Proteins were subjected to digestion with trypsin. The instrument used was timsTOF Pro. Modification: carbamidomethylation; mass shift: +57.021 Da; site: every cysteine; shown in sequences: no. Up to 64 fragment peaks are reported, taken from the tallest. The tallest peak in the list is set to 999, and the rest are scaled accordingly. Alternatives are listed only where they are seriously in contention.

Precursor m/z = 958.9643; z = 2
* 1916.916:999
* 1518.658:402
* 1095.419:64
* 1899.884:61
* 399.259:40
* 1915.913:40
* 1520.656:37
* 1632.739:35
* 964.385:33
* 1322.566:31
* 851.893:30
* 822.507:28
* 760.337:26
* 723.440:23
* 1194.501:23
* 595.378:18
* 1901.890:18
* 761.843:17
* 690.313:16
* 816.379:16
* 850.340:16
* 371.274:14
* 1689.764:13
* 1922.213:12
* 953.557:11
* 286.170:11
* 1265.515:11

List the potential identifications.
TLALPVGAVMNCADNSGAR, almost certain

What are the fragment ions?
b3 286.17, b4 399.26, b6 595.38, y7 690.31, b8 723.44, y16++ 816.38, b9 822.51, y8 850.34, y17++ 851.89, b10 953.56, y9 964.39, y10 1095.42, y11 1194.50, y12 1265.52, y13 1322.57, y15 1518.66, p 1916.92

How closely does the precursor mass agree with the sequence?
Theoretical m/z 958.9695; mass error -5.4 ppm.

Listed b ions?
b3, b4, b6, b8, b9 and b10.

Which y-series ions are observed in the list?
y7, y8, y9, y10, y11, y12, y13, y15, y16 and y17.